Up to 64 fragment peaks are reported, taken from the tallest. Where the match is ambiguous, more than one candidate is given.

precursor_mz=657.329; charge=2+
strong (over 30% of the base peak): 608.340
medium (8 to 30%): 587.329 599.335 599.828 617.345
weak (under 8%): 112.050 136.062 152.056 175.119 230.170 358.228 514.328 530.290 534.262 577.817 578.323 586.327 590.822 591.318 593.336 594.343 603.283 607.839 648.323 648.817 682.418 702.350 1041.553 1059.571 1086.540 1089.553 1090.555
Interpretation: [+229.1629]-QRVS[+79.9663]GNTSR
Probability correct: 95%
Runners-up: nothing close
Formula: C46[13C]4H90N18[15N]O20P
Matched intensity: 54%
Cleavages seen: 4 of 8
Precursor neutral mass: 1312.643 Da
Residues the ladder does not order: V3-S4, G5-S8
Fragment ions:
y1	175.119
y5	534.262
b1	358.228
b2	514.328
y6-H3PO4	603.283
y7-H3PO4	702.350
b4-H3PO4	682.418
b8-H3PO4	1041.553
prec-H3PO4++	608.340
prec-H2O++	648.323
prec-NH3++	648.817
cleaved tag	230.170

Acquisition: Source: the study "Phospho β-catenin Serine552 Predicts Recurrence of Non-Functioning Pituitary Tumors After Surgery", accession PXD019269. organism=Homo sapiens. Recorded for this sample: material: pituitary tumour tissue; clinical group: non-functioning pituitary tumour; extract: TiO2 phosphopeptide enrichment; tmt channels: non-invasive/non-recurrent (126), invasive (127, 129), recurrent (130); fraction: bRPLC fraction 4. Protease for the digest: trypsin. The peptide ions were fragmented by HCD; the mass spectrometer was LTQ Orbitrap.